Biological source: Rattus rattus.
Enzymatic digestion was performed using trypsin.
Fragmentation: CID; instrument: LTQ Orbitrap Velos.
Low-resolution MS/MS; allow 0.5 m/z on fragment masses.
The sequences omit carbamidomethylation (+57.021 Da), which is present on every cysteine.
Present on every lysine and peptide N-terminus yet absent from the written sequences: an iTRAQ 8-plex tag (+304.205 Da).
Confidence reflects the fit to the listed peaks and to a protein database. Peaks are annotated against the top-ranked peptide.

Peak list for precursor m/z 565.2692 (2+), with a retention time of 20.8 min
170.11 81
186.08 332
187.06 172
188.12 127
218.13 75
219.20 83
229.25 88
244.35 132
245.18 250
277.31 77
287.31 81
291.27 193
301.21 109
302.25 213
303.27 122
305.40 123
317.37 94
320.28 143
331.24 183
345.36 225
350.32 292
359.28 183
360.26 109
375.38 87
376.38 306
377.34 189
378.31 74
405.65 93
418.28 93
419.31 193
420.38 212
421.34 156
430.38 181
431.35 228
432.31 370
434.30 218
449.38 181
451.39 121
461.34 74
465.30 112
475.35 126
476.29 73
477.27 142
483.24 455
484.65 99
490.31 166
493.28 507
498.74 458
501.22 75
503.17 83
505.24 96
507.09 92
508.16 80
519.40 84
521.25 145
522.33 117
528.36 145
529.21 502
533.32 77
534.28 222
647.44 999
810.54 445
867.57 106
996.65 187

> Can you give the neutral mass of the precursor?
The calculation (m/z − 1.00728) × 2 returns 1128.524 Da.

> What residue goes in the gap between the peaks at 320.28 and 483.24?
Peak-to-peak difference 162.96; matches tyrosine (Y), residue mass 163.06.

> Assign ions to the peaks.
y3	320.28
y4	483.24
b1	419.31
b2	534.28
b3	647.44
b4	810.54
b5	867.57
b6	996.65
y2-H2O	245.18

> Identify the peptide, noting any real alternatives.
NDIYGED [very high]

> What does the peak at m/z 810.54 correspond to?
The ion observed at m/z 810.54 is b4. It represents the first 4 residues (NDIY), charge 1+.

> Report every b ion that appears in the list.
b1, b2, b3, b4, b5 and b6.

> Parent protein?
Rab GDP dissociation inhibitor beta (Gdi2, P50399, Rattus norvegicus), residues 439 to 445.

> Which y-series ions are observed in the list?
y3 and y4.